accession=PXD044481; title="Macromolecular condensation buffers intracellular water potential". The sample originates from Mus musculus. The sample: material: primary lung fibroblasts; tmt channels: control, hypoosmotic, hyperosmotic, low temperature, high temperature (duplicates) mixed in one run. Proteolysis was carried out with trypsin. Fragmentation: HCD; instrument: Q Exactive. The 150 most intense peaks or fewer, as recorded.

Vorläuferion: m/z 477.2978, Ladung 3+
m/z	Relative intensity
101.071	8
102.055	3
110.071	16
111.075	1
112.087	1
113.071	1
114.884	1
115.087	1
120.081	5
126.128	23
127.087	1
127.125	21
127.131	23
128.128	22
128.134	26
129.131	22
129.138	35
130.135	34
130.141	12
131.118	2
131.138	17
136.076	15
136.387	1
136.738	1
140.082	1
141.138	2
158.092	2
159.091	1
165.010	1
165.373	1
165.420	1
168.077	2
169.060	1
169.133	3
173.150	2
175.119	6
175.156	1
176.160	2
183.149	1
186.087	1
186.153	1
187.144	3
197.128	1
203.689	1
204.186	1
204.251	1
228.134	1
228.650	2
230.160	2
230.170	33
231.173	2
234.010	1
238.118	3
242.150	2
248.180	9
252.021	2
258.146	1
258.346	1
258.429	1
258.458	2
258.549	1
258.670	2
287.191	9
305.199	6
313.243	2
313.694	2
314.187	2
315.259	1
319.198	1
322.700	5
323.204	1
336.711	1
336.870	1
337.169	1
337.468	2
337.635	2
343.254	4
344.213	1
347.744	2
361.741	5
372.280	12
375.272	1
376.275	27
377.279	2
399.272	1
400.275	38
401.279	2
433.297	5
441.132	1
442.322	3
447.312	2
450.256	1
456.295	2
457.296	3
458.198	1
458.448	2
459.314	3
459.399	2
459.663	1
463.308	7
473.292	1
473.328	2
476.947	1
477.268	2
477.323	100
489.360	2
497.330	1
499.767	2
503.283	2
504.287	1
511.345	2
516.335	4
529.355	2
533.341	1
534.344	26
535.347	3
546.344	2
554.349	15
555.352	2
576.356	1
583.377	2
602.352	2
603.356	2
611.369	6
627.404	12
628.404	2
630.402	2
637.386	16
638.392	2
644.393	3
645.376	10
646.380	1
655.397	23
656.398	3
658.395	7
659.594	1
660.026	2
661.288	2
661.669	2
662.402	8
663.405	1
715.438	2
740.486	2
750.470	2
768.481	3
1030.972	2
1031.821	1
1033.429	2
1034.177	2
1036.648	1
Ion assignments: y1 (376.275) | y3 (534.344) | y4 (662.402) | b1 (287.191) | b2 (400.275) | b3 (497.330) | b4 (554.349) | b5 (655.397) | b6 (768.481) | y2-H2O (459.314) | y2-H2O(2+) (230.160) | y3-H2O (516.335) | y3-H2O(2+) (258.670) | y4-H2O (644.393) | y4-NH3 (645.376) | y4-H2O(2+) (322.700) | b5-H2O (637.386) | b6-H2O (750.470) | a2 (372.280) | a5 (627.404) | a6 (740.486) | precursor(2+) (715.438) | internal QG-CO (158.092) | internal QG (186.087) | internal LQ (242.150) | imm(Q) (101.071) | intact tag (230.170) | tag reporter (126.128) | tag reporter (127.125) | tag reporter (127.131) | tag reporter (128.128) | tag reporter (128.134) | tag reporter (129.131) | tag reporter (129.138) | tag reporter (130.135) | tag reporter (130.141) | tag reporter (131.138) | intact tag isotope (231.173) | y4-H2O(2+) isotope (323.204) | y1 isotope (377.279) | b2 isotope (401.279) | y3 isotope (535.347) | b4 isotope (555.352) | a5 isotope (628.404) | b5-H2O isotope (638.392) | y4-NH3 isotope (646.380) | b5 isotope (656.398) | y4 isotope (663.405)
Matches:
1) (tmt)-GLPGTLQGTK(tmt) (prob. 99%)
PTMs: a TMT 6/10/11-plex tag on the N-terminus and a TMT 6/10/11-plex tag on K10
Formula: C58[13C]8H114N14[15N]2O18
Theoretical neutral mass: 1428.8706 Da
Error: +0.7 ppm
Intensity explained: 61%
Bonds covered: 8 of 9
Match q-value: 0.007
From protein: FAD-dependent oxidoreductase domain-containing protein 1 (Foxred1, Q3TQB2)
Protein positions: 308-317
Organism: Mus musculus